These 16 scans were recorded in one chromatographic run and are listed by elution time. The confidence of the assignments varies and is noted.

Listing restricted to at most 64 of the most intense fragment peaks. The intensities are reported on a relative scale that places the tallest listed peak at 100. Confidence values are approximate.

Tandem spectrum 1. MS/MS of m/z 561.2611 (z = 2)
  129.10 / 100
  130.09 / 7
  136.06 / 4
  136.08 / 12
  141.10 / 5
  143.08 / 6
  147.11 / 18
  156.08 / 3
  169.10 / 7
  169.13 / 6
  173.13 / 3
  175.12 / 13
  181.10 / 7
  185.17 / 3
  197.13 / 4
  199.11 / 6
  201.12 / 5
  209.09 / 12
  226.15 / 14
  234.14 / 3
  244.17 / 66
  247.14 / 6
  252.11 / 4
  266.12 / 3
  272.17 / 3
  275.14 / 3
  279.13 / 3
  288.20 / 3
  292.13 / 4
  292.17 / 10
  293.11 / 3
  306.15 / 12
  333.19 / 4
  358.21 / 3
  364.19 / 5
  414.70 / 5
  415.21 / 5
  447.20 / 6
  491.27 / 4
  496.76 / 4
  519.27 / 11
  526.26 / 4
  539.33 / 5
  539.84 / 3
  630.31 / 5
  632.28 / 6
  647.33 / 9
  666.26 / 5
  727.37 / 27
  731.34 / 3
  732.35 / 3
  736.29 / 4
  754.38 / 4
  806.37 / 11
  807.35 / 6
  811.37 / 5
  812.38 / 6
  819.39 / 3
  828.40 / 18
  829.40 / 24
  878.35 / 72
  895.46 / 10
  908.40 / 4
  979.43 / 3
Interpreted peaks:
y1 147.11
y2 244.17
y7 807.35
y8 908.40
y9 979.43
b2 143.08
b9 878.35
y1-H2O 129.10
y1-NH3 130.09
y2-H2O 226.15
Likeliest peptide: AAATAEEPDPK plus a sodium ion in place of a proton (+21.982 Da), site not determined, 0.90
Taxon: Homo sapiens

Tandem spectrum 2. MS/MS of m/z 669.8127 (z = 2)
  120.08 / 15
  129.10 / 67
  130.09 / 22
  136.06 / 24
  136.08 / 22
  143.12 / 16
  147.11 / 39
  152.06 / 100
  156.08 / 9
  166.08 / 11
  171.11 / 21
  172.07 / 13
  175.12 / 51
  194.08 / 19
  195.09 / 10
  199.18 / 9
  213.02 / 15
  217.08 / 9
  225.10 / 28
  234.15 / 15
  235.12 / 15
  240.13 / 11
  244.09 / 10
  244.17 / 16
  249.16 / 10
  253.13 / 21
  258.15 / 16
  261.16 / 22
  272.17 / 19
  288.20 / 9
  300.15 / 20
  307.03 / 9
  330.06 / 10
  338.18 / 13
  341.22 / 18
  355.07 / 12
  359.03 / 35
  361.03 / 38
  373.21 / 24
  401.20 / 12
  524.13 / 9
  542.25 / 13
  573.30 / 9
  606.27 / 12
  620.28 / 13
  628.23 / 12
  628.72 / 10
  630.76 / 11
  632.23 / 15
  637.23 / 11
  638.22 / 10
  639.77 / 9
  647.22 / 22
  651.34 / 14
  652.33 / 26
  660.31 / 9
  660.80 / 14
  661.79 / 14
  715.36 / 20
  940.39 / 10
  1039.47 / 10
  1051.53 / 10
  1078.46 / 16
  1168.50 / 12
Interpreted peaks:
y1 147.11
y2 261.16
y8 940.39
y9 1039.47
y10 1168.50
y11(2+) 620.28
b2 171.11
b3 300.15
b10 1078.46
y1-H2O 129.10
y1-NH3 130.09
a2 143.12
precursor-H2O(2+) 660.80
Likeliest peptide: VAEVEGEQVDNK and a sodium ion in place of a proton (+21.982 Da), position not fixed by the fragments, 0.90
Taxon: Homo sapiens

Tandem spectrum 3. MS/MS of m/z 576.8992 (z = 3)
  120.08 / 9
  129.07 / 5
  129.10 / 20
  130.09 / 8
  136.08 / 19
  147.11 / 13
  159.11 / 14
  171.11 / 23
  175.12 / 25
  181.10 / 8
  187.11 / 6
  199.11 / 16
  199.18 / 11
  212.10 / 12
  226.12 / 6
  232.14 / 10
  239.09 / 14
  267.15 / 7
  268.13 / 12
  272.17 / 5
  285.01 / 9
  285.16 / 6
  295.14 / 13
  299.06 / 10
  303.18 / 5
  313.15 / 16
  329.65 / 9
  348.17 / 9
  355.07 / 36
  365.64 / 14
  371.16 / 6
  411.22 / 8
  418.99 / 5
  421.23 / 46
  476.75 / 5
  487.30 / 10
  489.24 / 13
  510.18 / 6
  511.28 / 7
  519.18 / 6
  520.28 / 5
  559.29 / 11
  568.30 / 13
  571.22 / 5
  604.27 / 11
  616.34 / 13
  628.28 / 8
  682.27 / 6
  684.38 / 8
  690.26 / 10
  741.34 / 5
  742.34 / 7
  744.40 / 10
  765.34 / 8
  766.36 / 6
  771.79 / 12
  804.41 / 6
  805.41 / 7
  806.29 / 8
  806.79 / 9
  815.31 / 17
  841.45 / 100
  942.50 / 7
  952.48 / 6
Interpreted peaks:
y1 175.12
y2 232.14
y3(2+) 181.10
y4 489.24
y5 604.27
y6 741.34
y6(2+) 371.16
y12(2+) 690.26
y13(2+) 771.79
y14(2+) 815.31
b2 187.11
b5 520.28
y14-H2O(2+) 806.29
y14-NH3(2+) 806.79
b6-H2O 559.29
a2 159.11
precursor-NH3(3+) 571.22
immonium Y 136.08
Likeliest peptide: VSYGIGDEEHDQEGR and a calcium ion in place of two protons (+37.947 Da), position not fixed by the fragments, 0.90
Taxon: Homo sapiens

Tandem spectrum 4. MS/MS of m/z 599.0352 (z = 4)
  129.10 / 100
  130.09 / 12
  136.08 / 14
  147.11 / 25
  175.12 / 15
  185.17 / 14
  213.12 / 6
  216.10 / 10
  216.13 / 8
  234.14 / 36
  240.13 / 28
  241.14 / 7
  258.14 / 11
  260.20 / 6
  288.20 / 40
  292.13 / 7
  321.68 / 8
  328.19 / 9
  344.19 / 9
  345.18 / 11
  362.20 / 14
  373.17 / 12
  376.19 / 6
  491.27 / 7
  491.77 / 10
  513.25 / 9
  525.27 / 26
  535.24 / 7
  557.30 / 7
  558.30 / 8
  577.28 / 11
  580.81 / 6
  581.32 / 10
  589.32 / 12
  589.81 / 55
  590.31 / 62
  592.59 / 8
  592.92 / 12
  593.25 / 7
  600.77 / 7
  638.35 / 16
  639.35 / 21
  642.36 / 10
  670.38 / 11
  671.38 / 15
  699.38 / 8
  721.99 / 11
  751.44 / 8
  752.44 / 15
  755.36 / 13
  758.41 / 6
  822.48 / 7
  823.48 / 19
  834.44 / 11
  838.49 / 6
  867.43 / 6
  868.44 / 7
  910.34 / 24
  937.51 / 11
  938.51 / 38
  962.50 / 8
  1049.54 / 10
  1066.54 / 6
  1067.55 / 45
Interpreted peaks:
y1 147.11
y6 642.36
y6(2+) 321.68
y7 699.38
y1-H2O 129.10
y1-NH3 130.09
y2-NH3 258.14
b6-H2O(2+) 376.19
a2 185.17
immonium Y 136.08
Likeliest peptide: VLQHYQESDKGEELGPGNVQK with a potassium ion in place of a proton (+37.956 Da); the site is not settled, 0.40

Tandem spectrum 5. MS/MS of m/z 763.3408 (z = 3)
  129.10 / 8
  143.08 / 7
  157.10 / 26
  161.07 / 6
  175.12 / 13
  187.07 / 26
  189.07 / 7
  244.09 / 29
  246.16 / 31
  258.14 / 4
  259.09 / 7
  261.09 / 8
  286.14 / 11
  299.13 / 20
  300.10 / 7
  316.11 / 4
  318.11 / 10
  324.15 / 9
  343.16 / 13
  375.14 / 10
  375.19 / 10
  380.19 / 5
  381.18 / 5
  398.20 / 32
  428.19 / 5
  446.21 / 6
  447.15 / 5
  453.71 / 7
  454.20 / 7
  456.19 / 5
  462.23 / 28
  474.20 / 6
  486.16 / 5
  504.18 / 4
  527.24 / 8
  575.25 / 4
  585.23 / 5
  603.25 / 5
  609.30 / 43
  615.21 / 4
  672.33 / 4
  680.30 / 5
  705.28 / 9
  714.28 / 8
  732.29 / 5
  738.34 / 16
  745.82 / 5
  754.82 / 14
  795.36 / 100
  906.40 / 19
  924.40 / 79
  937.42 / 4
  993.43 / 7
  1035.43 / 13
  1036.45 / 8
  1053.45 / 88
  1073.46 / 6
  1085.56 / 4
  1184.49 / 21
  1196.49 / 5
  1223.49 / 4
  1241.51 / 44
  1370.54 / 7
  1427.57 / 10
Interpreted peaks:
y6 680.30
y8 906.40
y8(2+) 453.71
y9 993.43
y20(2+) 1073.46
b2 143.08
b12 1196.49
y1-H2O 129.10
y2-H2O 258.14
y19-NH3(2+) 1036.45
Likeliest peptide: AAGDTTVIENSDVSPETESSEK with a sodium ion in place of a proton (+21.982 Da); the site is not settled, 0.40

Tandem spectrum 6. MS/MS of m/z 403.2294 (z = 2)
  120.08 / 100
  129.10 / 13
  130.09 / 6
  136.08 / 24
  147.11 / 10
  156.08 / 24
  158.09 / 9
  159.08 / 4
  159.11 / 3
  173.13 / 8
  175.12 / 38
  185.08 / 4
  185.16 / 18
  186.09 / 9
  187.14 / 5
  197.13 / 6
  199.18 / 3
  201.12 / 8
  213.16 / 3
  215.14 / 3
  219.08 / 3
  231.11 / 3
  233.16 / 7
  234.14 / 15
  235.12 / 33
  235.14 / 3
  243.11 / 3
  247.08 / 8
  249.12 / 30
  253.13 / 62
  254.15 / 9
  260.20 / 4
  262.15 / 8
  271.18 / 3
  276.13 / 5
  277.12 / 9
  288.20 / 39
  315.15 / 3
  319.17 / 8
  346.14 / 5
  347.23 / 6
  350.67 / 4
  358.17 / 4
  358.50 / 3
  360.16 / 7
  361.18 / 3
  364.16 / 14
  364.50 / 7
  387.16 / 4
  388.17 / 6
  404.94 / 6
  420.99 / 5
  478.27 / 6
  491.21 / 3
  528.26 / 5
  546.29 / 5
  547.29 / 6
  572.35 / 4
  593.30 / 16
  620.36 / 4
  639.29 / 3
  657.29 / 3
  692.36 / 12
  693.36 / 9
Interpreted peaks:
y1 147.11
y2 234.14
y3 347.23
y4 478.27
y5 593.30
y6 692.36
b2 213.16
y1-H2O 129.10
y1-NH3 130.09
a2 185.16
Likeliest peptide: IVDMLSK, 0.85
Elemental formula: C35H64N8O11S
Taxon: Homo sapiens
Specificity: one end was not made by the enzyme

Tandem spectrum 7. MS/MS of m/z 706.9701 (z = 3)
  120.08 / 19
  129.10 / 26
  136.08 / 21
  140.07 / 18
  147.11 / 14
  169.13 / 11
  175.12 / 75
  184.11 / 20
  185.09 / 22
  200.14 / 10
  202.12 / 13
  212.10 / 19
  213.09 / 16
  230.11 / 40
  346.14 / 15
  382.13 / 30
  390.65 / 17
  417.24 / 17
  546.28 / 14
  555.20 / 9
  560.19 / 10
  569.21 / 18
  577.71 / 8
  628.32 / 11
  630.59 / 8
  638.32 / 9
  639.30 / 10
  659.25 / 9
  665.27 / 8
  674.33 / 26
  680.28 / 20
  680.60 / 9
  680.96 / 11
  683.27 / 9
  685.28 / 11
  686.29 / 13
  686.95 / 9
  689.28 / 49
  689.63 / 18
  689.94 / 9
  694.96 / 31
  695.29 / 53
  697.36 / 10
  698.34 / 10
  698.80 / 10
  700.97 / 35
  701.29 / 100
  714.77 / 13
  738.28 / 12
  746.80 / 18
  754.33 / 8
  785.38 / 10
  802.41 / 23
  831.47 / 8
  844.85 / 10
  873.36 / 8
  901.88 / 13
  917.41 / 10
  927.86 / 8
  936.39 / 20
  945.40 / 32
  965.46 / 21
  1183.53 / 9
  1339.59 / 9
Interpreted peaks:
y1 175.12
y3 417.24
y4 546.28
y6 802.41
y7 965.46
y11 1339.59
y12(2+) 746.80
y14(2+) 844.85
y15(2+) 873.36
y16(2+) 901.88
y17(2+) 945.40
b2 230.11
y6-NH3 785.38
y12-NH3(2+) 738.28
y17-H2O(2+) 936.39
b2-H2O 212.10
b2-NH3 213.09
a2 202.12
precursor-H2O(3+) 700.97
precursor-NH3(3+) 701.29
immonium Y 136.08
Likeliest peptide: QTSGGPVDASSEYQQELER and a calcium ion in place of two protons (+37.947 Da), position not fixed by the fragments, 0.90
Taxon: Homo sapiens

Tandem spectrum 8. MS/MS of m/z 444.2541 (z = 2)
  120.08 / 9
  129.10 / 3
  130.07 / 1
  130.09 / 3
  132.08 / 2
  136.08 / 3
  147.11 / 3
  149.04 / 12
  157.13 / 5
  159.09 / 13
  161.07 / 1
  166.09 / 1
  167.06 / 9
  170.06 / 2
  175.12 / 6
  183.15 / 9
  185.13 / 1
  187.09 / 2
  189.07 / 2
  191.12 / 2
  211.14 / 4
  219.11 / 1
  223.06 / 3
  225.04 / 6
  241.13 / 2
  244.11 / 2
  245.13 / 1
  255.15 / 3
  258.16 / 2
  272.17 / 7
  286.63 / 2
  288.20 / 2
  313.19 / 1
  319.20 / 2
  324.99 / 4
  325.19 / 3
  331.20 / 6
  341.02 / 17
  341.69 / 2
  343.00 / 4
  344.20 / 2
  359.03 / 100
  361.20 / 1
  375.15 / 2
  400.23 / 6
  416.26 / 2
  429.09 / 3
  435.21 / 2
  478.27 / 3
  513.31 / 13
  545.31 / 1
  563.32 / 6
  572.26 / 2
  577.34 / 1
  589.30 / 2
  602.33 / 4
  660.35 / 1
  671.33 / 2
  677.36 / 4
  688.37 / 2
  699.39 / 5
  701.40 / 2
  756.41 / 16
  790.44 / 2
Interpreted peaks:
y1 147.11
y3 319.20
y5 563.32
y6 677.36
y7 790.44
b2 211.14
b3 325.19
y1-H2O 129.10
y1-NH3 130.09
y5-H2O 545.31
a2 183.15
immonium F 120.08
Likeliest peptide: PLNPFTAK, 0.75

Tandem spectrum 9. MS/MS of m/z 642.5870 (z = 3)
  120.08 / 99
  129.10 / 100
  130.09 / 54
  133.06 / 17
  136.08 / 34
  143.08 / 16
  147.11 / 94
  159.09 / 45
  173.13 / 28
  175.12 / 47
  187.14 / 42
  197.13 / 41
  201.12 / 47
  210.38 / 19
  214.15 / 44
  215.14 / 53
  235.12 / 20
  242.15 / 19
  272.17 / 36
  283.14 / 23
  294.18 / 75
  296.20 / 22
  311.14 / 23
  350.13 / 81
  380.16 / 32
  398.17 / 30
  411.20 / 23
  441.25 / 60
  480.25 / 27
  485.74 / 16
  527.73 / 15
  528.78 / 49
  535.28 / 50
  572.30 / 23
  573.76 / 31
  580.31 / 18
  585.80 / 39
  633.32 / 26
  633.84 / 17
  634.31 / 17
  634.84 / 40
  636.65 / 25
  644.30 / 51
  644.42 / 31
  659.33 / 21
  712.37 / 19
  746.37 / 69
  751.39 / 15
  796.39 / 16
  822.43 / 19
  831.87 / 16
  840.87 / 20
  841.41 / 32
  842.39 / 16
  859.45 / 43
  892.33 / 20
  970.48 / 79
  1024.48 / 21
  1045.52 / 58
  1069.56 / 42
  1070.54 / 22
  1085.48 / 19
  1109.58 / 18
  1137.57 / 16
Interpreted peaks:
y1 175.12
y4 580.31
y6 796.39
y14(2+) 892.33
b2 143.08
immonium F 120.08
immonium Y 136.08
Likeliest peptide: AADEEAFEDNSEEYIR and a potassium ion in place of a proton (+37.956 Da), position not fixed by the fragments, 0.35

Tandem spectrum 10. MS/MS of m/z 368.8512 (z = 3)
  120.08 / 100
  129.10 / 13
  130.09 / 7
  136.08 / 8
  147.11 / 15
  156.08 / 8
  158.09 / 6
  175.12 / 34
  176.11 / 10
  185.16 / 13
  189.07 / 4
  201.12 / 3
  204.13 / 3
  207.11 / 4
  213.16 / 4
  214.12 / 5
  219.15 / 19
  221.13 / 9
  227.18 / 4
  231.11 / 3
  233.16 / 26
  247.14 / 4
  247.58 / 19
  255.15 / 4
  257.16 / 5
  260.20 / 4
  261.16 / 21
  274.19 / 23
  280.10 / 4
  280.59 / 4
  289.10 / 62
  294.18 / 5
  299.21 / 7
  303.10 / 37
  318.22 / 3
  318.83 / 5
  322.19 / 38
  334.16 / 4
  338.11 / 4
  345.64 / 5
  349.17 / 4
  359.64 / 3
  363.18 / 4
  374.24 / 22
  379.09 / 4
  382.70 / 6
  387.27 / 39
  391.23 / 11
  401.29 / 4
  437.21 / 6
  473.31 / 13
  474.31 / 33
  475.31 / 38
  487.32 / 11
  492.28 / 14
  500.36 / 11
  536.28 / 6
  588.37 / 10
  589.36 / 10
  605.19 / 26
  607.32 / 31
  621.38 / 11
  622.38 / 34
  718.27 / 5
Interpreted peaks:
y1 175.12
y2 274.19
y3 387.27
y4 500.36
b3 379.09
b5 605.19
b6 718.27
y1-NH3 158.09
y2-NH3 257.16
Likeliest peptide: NPEPELLVR + a calcium ion in place of two protons (+37.947 Da) (site open), 0.90
Taxon: Homo sapiens

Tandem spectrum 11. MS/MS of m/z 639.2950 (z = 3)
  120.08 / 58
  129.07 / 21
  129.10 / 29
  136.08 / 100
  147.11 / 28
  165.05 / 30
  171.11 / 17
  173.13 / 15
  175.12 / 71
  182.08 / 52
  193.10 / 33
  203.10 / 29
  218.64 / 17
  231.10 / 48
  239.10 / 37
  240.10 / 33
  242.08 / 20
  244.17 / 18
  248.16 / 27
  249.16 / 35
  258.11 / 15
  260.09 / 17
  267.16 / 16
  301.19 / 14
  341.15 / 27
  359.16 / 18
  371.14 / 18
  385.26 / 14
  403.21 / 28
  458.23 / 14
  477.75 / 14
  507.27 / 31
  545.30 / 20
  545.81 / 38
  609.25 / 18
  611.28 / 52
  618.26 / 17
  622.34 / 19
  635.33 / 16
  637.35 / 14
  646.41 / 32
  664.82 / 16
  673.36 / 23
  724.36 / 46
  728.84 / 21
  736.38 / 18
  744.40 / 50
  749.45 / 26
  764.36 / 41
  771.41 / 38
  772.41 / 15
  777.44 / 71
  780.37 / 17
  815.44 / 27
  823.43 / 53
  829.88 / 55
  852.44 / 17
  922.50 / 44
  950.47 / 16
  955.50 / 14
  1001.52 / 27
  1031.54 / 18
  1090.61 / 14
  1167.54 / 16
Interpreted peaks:
y1 175.12
y4 507.27
y5 635.33
y6 736.38
y11(2+) 664.82
y12(2+) 728.84
y13(2+) 764.36
y14(2+) 829.88
b2 258.11
b2-H2O 240.10
b3-H2O 371.14
int ETQ-H2O 341.15
int ETQ 359.16
immonium F 120.08
Likeliest peptide: EQMAQQLAEETQGFQR and a sodium ion in place of a proton (+21.982 Da), position not fixed by the fragments, 0.90
Taxon: Homo sapiens

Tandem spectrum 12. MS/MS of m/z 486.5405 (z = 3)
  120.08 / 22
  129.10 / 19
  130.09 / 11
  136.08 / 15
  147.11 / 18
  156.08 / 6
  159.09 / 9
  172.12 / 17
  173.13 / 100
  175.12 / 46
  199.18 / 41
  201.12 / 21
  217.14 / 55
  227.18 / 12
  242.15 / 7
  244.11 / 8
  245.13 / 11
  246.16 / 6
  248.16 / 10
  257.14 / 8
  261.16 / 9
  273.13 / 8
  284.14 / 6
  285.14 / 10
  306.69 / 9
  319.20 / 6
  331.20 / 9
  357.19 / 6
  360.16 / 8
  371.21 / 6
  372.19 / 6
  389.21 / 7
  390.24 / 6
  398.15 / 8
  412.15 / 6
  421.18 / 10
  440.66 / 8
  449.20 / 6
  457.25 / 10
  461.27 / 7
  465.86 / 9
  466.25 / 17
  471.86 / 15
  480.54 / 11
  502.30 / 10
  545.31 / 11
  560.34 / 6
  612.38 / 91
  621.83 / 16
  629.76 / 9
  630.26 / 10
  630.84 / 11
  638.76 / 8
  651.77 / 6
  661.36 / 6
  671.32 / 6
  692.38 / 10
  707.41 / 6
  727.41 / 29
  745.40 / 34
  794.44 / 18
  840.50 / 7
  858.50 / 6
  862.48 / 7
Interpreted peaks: -
Likeliest peptide: no confident match

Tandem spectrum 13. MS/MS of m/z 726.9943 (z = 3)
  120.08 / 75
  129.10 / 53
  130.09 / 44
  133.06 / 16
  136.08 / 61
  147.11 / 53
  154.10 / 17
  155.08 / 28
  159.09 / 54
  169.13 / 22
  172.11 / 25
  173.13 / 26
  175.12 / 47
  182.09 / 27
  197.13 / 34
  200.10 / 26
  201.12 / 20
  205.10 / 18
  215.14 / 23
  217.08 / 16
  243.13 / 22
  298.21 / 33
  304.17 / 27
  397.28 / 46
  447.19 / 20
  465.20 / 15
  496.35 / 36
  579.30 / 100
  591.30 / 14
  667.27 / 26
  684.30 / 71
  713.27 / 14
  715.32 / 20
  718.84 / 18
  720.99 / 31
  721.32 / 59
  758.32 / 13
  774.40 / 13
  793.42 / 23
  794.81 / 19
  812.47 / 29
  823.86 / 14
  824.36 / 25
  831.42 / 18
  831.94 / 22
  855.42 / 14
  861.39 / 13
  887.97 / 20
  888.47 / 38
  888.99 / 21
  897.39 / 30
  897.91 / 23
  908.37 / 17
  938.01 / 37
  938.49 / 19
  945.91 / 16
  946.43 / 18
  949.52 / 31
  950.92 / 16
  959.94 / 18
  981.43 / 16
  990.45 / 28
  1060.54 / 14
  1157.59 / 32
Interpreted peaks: -
Likeliest peptide: no reliable match

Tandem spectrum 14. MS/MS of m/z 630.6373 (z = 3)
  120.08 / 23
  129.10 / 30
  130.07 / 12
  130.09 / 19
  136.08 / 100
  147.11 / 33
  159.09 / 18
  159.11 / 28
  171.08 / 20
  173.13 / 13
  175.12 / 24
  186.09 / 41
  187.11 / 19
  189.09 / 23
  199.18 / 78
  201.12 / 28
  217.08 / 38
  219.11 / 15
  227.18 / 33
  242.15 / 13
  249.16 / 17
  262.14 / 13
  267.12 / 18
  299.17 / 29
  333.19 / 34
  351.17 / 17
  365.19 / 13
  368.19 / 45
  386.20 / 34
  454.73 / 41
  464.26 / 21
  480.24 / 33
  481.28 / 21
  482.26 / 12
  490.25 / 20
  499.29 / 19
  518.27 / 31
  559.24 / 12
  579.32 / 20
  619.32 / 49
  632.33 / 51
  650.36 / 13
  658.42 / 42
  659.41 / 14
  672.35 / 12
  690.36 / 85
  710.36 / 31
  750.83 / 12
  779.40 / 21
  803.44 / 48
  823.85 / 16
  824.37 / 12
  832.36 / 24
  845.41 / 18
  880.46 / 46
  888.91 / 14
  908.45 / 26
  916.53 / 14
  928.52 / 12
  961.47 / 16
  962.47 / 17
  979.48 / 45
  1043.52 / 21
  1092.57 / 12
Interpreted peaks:
y1 147.11
y6 658.42
y13(2+) 750.83
y14(2+) 832.36
y15(2+) 888.91
b2 227.18
y1-H2O 129.10
y1-NH3 130.09
y14-NH3(2+) 823.85
a2 199.18
immonium Y 136.08
Likeliest peptide: ILYMTDEVNDPSLTIK with a calcium ion in place of two protons (+37.947 Da); the site is not settled, 0.40

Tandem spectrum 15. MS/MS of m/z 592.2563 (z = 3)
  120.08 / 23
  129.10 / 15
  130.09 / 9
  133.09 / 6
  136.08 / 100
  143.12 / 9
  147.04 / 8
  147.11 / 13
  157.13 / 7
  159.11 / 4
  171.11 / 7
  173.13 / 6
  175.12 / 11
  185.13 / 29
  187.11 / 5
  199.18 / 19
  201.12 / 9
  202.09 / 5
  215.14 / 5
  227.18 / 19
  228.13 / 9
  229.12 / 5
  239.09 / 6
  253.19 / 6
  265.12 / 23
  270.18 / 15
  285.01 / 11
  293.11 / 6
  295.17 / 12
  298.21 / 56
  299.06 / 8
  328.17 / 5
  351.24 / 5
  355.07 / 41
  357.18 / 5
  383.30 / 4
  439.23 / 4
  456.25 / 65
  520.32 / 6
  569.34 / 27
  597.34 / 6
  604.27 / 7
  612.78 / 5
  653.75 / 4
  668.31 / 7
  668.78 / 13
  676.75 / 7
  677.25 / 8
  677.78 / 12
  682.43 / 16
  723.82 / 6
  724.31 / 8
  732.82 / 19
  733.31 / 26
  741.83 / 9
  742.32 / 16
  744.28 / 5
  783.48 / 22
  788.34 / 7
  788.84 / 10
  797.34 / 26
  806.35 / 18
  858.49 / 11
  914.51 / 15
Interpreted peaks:
y1 147.11
y4 520.32
y9(2+) 612.78
y11(2+) 741.83
y12(2+) 806.35
b2 293.11
y1-H2O 129.10
y1-NH3 130.09
y9-NH3(2+) 604.27
y10-H2O(2+) 668.31
y10-NH3(2+) 668.78
y11-H2O(2+) 732.82
y11-NH3(2+) 733.31
y12-H2O(2+) 797.34
a2 265.12
immonium F 120.08
immonium Y 136.08
Likeliest peptide: YEEENFYLEPYLK and a calcium ion in place of two protons (+37.947 Da), position not fixed by the fragments, 0.35

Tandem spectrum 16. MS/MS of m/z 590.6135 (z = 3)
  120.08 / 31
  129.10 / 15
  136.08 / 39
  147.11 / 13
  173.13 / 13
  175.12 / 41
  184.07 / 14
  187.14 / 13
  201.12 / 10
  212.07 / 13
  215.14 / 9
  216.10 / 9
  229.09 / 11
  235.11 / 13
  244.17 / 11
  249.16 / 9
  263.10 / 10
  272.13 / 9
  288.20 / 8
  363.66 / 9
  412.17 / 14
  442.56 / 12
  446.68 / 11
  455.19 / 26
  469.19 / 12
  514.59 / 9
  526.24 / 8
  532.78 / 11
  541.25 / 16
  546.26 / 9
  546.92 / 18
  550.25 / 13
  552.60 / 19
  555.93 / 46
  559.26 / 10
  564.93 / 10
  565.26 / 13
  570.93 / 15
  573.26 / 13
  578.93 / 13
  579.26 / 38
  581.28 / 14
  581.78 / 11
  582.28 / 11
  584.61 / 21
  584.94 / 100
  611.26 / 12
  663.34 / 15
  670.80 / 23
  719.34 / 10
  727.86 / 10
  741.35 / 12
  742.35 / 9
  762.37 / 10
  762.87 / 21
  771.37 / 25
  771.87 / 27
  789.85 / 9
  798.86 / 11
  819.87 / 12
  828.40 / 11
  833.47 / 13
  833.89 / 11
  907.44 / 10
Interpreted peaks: -
Likeliest peptide: unassigned

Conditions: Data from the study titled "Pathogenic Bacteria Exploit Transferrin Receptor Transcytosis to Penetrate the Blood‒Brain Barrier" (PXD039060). The specimen is from Homo sapiens. The study asks how meningitis-causing bacteria (NMEC, GBS and SPN) cross the blood-brain barrier, testing whether bacteria-containing vesicles fuse with transferrin receptor vesicles to allow transcytosis in human brain microvascular endothelial cells. Bacteria-containing vesicles were isolated magnetically from infected cells for proteomic analysis. Experimental condition: strain: HBMEC (human brain microvascular endothelial cells). Protein cleavage by trypsin. Precursors were fragmented using HCD; instrument: Q Exactive HF.